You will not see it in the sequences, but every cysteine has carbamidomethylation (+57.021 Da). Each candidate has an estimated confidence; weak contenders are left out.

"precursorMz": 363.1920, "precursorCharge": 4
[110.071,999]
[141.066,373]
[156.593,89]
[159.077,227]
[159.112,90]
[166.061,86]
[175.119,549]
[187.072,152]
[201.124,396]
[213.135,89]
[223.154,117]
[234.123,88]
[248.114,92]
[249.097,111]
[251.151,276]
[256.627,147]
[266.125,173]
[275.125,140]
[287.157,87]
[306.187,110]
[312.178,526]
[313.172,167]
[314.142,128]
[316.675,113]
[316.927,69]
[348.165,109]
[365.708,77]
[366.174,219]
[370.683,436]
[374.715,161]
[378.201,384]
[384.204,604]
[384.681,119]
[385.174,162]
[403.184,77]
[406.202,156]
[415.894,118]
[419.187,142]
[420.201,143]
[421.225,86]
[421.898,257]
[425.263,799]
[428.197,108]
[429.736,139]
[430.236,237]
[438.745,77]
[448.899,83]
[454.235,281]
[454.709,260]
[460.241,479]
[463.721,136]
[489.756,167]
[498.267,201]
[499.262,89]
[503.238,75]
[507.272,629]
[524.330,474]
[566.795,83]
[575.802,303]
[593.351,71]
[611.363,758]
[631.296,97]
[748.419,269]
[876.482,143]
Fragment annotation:
175.12,y1
312.18,y2
156.59,y2++
425.26,y3
213.14,y3++
524.33,y4
611.36,y5
306.19,y5++
748.42,y6
374.72,y6++
876.48,y7
438.75,y7++
507.27,y8++
575.80,y9++
384.20,y9+++
421.90,y10+++
316.68,y10++++
460.24,y11+++
187.07,b2
420.20,b7++
463.72,b8++
593.35,y5-H2O
365.71,y6-H2O++
429.74,y7-H2O++
430.24,y7-NH3++
498.27,y8-H2O++
566.80,y9-H2O++
454.71,b8-H2O++
159.08,a2
223.15,internal LH-CO
251.15,internal LH
266.13,internal HQ
275.13,internal HH
403.18,internal HHQ
503.24,internal DLHH
110.07,immonium H
316.93,y10++++ iso1
Rank 1: ADLHHQHSVLHR
Probability correct: 0.99
Next best: none found
PTMs: none | Calculated monoisotopic mass: 1448.7385 Da | Precursor error: +0.3 ppm | Backbone bonds with an ion: 11 of 11 | Observed mass: 1448.739 Da | Residues whose order the peaks leave open: none

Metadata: Sample details: run type: standard. Which fragmentation method? HCD. The peptides are synthetic standards.